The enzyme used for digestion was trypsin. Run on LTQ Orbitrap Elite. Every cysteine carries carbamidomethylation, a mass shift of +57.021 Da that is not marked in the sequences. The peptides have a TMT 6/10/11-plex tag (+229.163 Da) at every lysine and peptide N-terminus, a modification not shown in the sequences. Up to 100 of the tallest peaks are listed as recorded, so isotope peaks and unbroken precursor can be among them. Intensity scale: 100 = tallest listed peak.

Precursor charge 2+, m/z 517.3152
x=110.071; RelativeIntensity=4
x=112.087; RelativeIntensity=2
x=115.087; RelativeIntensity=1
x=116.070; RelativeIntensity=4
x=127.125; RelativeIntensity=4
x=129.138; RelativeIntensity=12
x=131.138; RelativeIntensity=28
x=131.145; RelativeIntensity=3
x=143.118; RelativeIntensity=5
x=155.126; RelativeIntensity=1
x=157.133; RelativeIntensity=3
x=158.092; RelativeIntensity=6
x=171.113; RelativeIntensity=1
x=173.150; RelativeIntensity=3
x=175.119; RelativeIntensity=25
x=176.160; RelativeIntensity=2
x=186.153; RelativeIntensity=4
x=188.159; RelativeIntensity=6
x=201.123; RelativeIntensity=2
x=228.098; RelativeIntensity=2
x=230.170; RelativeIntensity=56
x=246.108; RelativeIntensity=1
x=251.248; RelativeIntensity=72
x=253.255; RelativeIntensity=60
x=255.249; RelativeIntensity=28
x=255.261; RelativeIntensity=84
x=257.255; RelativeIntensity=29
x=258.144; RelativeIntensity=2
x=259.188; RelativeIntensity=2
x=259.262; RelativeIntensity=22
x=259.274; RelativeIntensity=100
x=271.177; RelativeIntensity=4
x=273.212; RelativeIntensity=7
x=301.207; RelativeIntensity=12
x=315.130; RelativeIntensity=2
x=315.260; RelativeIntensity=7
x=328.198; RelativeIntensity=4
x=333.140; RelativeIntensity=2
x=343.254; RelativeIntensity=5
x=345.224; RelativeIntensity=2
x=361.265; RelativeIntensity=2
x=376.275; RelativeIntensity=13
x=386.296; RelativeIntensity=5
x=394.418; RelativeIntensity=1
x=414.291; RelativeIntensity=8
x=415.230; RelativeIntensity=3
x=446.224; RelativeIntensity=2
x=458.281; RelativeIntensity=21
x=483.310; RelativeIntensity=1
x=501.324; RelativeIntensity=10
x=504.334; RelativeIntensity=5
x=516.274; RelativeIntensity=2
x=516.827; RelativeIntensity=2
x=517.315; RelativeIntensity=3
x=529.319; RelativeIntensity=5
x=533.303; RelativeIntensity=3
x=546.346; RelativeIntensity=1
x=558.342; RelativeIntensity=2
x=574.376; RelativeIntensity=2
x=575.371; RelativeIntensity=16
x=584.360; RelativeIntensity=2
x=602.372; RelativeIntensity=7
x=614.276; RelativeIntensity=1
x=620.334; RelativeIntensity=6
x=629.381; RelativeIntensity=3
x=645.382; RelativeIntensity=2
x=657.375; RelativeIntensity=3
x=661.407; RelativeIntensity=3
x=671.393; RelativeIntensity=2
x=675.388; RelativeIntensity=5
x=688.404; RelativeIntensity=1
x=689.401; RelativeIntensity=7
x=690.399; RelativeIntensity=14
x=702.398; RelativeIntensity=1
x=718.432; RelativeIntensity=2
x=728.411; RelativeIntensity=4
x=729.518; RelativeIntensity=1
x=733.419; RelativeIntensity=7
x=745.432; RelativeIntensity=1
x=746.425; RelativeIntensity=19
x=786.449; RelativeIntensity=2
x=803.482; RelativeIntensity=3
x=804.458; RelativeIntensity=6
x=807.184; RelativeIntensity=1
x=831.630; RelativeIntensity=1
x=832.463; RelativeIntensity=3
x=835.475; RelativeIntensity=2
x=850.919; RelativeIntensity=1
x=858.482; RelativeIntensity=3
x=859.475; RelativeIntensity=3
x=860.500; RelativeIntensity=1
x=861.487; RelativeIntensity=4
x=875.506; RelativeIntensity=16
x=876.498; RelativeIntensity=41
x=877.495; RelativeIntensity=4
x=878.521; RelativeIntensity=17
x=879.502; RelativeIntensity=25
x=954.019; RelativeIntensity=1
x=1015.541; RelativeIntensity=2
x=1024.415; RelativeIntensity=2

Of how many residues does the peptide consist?
8 residues in total.

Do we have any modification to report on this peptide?
No reportable modification.

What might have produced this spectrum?
1. AISTSGIR | 0.99

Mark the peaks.
175.119 y(1) +R | 345.224 y(3) +GI | 533.303 y(5) +TS | 620.334 y(6) +S | 733.419 y(7) +I | 301.207 b(1) +A | 414.291 b(2) +I | 501.324 b(3) +S | 602.372 b(4) +T | 689.401 b(5) +S | 746.425 b(6) +G | 158.092 y(1)-NH3 | 271.177 y(2)-NH3 | 328.198 y(3)-NH3 | 415.230 y(4)-NH3 | 483.310 b(3)-H2O | 584.360 b(4)-H2O | 671.393 b(5)-H2O | 728.411 b(6)-H2O | 273.212 a(1) | 386.296 a(2) | 574.376 a(4) | 661.407 a(5) | 718.432 a(6) | 517.315 parent 2+ | 112.087 Imm-R-NH3 | 230.170 cleaved tag | 127.125 reporter ion | 129.138 reporter ion | 131.138 reporter ion | 131.145 reporter ion

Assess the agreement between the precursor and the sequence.
The computed m/z is 517.3138; the error is therefore +2.7 ppm.

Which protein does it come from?
W2 domain-containing protein (MGAL_10B054127, A0A8B6D9H8), residues 251 to 258.

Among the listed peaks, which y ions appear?
y1, y3, y5, y6 and y7.